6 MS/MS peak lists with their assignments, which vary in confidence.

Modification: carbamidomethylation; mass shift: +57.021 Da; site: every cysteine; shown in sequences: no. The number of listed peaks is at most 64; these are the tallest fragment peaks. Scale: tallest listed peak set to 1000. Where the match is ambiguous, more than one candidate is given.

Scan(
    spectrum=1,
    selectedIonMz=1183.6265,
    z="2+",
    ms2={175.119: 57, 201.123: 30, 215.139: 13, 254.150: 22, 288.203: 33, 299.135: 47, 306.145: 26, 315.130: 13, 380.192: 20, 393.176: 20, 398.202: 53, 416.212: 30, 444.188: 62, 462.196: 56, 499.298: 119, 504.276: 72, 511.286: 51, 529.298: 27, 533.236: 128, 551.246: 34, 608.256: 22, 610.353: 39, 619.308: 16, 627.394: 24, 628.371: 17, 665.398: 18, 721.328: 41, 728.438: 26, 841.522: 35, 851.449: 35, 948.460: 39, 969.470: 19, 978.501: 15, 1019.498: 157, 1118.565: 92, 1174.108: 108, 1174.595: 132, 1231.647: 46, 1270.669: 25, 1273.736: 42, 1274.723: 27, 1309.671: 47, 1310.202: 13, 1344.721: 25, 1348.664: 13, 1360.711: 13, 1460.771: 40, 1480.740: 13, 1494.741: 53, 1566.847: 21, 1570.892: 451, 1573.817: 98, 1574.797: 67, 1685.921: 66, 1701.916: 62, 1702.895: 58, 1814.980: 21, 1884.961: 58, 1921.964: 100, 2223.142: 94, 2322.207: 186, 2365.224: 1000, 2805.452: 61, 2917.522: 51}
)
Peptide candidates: no confident match

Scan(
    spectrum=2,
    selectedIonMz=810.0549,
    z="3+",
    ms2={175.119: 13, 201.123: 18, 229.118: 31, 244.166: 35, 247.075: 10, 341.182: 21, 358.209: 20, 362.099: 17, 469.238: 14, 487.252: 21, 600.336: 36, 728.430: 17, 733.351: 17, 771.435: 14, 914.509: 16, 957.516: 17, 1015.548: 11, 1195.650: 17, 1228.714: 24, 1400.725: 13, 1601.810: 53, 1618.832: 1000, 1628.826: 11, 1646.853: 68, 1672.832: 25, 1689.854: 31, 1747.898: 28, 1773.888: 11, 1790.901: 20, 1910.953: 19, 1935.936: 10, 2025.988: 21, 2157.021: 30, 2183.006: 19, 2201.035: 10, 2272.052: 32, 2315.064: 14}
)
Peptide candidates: not identified

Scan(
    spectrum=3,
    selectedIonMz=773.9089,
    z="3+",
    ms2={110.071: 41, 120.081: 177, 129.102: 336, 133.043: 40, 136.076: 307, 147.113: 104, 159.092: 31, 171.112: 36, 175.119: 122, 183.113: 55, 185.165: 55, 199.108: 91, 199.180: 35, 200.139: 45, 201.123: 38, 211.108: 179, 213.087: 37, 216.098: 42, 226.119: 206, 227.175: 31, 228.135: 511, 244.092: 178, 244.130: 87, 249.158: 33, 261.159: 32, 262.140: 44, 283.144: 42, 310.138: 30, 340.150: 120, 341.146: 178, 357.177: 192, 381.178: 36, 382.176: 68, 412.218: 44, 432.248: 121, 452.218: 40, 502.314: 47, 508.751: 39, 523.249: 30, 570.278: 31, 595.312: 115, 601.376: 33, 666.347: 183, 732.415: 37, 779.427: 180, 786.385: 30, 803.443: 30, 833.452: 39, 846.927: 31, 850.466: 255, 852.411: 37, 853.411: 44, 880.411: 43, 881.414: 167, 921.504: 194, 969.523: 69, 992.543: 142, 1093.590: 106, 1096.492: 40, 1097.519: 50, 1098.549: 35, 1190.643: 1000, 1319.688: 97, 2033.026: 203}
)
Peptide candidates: unassigned

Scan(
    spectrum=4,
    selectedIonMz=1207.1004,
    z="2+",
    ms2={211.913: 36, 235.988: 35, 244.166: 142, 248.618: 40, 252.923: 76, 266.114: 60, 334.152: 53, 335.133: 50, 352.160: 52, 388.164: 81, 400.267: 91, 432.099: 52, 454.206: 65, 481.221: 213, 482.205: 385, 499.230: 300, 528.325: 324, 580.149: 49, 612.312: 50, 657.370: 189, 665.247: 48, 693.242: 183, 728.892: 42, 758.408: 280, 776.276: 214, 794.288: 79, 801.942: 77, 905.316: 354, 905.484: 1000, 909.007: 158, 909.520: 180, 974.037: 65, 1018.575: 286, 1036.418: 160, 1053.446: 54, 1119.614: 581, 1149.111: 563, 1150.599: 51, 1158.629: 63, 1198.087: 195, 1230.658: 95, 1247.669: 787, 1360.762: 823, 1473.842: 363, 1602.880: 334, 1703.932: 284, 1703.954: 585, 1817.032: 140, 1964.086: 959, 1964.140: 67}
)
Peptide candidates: unknown

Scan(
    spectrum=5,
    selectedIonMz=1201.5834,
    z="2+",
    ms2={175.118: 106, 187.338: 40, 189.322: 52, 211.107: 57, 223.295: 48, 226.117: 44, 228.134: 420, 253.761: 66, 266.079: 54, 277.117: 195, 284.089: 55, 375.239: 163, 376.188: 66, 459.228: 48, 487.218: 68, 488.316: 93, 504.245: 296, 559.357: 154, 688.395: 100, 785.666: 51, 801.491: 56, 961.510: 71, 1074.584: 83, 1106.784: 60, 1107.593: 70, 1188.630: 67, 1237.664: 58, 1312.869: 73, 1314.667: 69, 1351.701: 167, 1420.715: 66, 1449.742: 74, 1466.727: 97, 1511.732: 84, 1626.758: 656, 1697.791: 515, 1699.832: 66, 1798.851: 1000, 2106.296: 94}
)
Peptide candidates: unknown

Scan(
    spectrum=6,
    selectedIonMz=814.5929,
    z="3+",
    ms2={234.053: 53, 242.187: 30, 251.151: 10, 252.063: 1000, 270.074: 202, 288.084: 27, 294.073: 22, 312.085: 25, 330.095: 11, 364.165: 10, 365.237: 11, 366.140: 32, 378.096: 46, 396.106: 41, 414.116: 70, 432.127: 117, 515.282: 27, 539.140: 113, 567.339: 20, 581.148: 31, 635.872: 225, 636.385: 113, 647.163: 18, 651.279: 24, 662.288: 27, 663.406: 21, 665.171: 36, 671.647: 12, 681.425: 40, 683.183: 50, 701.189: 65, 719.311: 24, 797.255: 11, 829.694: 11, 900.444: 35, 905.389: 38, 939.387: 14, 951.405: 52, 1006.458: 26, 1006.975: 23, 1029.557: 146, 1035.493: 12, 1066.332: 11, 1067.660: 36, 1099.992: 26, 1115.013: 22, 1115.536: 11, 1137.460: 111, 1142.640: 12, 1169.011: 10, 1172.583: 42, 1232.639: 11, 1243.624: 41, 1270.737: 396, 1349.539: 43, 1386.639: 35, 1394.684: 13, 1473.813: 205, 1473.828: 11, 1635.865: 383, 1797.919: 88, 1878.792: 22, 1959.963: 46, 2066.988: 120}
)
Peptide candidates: no confident match

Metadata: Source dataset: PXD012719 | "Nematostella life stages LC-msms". Taxonomy: Nematostella vectensis. The peptides result from digestion with trypsin. The instrument used was Q Exactive. Charge deconvolution was applied to those fragments whose charge was readable.